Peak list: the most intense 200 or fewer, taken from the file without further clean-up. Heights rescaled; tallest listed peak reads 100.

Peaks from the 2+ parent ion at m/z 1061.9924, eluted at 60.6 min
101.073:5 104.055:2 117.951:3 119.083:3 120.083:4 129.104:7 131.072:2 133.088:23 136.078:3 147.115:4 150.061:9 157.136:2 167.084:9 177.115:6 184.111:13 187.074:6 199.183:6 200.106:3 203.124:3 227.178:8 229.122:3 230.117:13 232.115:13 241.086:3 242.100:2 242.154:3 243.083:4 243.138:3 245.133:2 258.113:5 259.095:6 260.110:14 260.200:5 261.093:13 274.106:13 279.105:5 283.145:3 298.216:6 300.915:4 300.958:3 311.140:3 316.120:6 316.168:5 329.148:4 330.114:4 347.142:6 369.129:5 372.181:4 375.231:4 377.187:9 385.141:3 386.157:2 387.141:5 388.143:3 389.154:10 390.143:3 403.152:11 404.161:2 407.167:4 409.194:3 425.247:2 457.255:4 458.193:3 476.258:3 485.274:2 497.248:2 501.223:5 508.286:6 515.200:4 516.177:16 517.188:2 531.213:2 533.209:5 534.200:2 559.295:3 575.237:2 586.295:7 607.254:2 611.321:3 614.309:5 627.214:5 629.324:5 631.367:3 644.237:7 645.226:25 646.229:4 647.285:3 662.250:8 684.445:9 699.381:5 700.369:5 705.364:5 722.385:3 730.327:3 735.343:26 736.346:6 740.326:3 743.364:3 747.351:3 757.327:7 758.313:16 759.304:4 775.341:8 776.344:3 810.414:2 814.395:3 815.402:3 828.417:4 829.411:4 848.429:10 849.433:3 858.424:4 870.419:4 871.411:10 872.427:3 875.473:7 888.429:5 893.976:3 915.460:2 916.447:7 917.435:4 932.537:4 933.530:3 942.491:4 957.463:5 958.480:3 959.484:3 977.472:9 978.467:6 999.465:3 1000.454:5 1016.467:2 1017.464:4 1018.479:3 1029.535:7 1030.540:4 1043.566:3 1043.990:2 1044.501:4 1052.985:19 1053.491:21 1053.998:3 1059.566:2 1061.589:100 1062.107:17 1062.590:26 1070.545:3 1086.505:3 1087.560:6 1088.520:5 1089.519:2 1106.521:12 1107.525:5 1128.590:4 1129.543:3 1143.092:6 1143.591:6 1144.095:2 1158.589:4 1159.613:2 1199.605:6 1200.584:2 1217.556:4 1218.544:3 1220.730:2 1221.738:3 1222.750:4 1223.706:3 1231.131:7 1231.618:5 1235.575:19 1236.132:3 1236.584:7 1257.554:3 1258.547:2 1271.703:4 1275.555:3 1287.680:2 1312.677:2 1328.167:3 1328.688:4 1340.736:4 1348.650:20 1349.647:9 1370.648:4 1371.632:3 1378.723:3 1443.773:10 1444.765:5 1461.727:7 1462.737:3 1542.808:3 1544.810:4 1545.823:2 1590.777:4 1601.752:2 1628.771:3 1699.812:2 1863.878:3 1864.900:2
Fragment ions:
101.073,a1
104.055,M immonium
150.061,y1
187.074,GE internal
199.183,IL-CO internal
200.106,AQ internal
227.178,IL internal
230.117,QE-CO internal
232.115,a2
241.086,EE-H2O internal
242.100,b2-H2O
243.083,b2-NH3
243.138,EI internal
258.113,QE internal
259.095,EE internal
260.110,b2
261.093,y2-H2O
274.106,SGE internal
279.105,y2
311.140,EAQ-H2O internal
316.120,GEE internal
329.148,EAQ internal
330.114,b3-NH3
347.142,b3
372.181,EEI internal
386.157,b4-H2O
387.141,b4-NH3
388.143,EEE internal
389.154,y3-H2O
390.143,y3-NH3
403.152,SGEE internal
404.161,b4
407.167,y3
458.193,EAQE internal
501.223,LEEE internal
515.200,b5-H2O
516.177,b5-NH3
533.209,b5
607.254,y5
644.237,b6-H2O
645.226,b6-NH3
646.229,b6-NH3 13C
662.250,b6
735.343,y6
736.346,y6 13C
757.327,b7-H2O
758.313,b7-NH3
775.341,b7
776.344,b7 13C
814.395,b14-H2O 2+
848.429,y7
849.433,y7 13C
870.419,b8-H2O
871.411,b8-NH3
888.429,b8
977.472,y8
978.467,y8 13C
999.465,b9-H2O
1000.454,b9-NH3
1017.464,b9
1052.985,precursor-H2O 2+
1053.491,precursor-H2O 2+ 13C
1053.998,precursor-H2O 2+ 13C2
1088.520,y9-H2O
1089.519,y9-H2O 13C
1106.521,y9
1107.525,y9 13C
1217.556,y10-H2O
1218.544,y10-NH3
1235.575,y10
1236.584,y10 13C
1257.554,b11-H2O
1258.547,b11-H2O 13C
1275.555,b11
1348.650,y11
1349.647,y11 13C
1370.648,b12-H2O
1371.632,b12-NH3
1461.727,y12
1462.737,y12 13C
1590.777,y13
1628.771,b14-NH3
1699.812,b15-NH3
1863.878,y16
Proposed sequence: QMSGEEILEEEIKEAQEM
Match probability: 99%
Competing matches: nothing close
Theoretical neutral mass: 2121.9446 Da | Cleavage: one end was not made by the enzyme

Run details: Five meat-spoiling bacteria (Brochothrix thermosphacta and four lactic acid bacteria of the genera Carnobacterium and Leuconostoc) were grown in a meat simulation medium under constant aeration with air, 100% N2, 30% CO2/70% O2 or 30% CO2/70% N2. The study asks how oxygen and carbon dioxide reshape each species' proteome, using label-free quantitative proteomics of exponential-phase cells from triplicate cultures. Recorded for this sample: material: bacterial cells; medium: meat simulation medium; time: exponential growth phase. Digest: trypsin. How were the spectra acquired? On Q Exactive HF-X, using HCD.